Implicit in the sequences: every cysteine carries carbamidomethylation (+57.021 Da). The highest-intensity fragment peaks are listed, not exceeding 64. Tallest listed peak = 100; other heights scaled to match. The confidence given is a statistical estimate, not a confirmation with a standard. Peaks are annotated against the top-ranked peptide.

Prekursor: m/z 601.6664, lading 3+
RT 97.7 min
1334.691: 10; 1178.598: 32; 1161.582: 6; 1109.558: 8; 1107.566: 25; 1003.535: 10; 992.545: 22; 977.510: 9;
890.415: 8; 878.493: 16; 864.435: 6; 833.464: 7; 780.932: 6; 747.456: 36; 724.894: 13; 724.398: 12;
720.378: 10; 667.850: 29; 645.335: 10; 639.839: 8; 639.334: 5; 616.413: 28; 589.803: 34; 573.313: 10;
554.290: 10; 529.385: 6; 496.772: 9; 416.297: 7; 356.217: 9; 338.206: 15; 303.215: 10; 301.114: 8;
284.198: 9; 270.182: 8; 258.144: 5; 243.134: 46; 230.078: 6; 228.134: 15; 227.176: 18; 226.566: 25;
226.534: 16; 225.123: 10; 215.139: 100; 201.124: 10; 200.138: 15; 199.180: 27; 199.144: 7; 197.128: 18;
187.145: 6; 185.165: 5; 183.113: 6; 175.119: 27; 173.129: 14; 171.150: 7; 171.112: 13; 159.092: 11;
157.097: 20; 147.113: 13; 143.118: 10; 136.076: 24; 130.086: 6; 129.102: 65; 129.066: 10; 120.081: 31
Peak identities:
175.119  y1
303.215  y2
416.297  y3
529.385  y4
616.413  y5
747.456  y6
878.493  y7
992.545  y8
496.772  y8++
1107.566  y9
554.290  y9++
1178.598  y10
589.803  y10++
639.334  y11++
1334.691  y12
667.850  y12++
724.398  y13++
780.932  y14++
243.134  b2
356.217  b3
200.138  y3-NH3++
1161.582  y10-NH3
225.123  b2-H2O
338.206  b3-H2O
215.139  a2
129.102  int GV-CO
143.118  int LG-CO
157.097  int GV
171.112  int LG
173.129  int SL-CO
183.113  int SL-H2O
199.180  int IL-CO
201.124  int SL
227.176  int IL
228.134  int GVA
230.078  int DN
270.182  int LGV
284.198  int LLG
301.114  int ADN
639.839  y11++ isotope
724.894  y13++ isotope
Possible sequences:
- EILLGVADNMMSLIKR, 99%
Chemical formula: C78H139N21O23S2
Precursor mass error: -1.1 ppm
Share of listed intensity explained: 75%
From protein: CRISPR-associated endonuclease Cas1 (cas1, H9UDM9)
Taxon: Fervidobacterium pennivorans
Observed mass: 1801.977 Da
Order not fixed by the main ion series: E1-I2

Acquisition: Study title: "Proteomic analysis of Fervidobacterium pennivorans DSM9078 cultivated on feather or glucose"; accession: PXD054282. Species: Fervidobacterium pennivorans DSM 9078. Experimental condition: strain: DSM 9078; genome: CP003260. Proteolytic enzyme: trypsin. Which instrument? Orbitrap Exploris 480.